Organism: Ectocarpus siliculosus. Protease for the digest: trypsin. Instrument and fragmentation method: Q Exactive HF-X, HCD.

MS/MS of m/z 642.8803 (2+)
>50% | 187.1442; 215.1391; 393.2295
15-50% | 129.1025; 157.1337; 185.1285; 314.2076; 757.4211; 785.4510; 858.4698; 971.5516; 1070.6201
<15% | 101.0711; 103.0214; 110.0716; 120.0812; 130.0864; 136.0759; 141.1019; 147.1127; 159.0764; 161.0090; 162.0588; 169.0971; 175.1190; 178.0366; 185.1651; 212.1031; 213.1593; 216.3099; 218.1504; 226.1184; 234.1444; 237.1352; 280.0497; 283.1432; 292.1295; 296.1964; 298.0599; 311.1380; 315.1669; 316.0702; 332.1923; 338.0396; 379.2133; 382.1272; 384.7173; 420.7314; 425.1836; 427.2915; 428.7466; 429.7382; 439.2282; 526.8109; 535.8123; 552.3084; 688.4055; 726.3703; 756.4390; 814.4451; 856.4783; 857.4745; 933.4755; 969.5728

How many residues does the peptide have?
A total of 11 residues.

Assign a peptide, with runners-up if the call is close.
1) TIVLTPEQ(+0.98)VKR, probability 90%

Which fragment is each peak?
175.1190 = y1 | 185.1651 = internal IV-CO | 187.1442 = a2 | 213.1593 = internal IV | 215.1391 = b2 | 296.1964 = b3-H2O | 314.2076 = b3 | 379.2133 = y6++ | 420.7314 = y7-H2O++ | 427.2915 = b4 | 429.7382 = y7++ | 526.8109 = y9-H2O++ | 535.8123 = y9++ | 757.4211 = y6 | 858.4698 = y7 | 971.5516 = y8 | 1070.6201 = y9

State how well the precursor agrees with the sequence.
The m/z should be 642.8797 in theory, so the error is +0.9 ppm.

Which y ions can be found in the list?
y1, y6, y7, y8 and y9.

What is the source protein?
Photosystem II extrinsic protein V (psbV, D1J771), residues 42 to 52.

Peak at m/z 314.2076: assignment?
m/z 314.2076 is b3: the first 3 residues (TIV), charge 1+.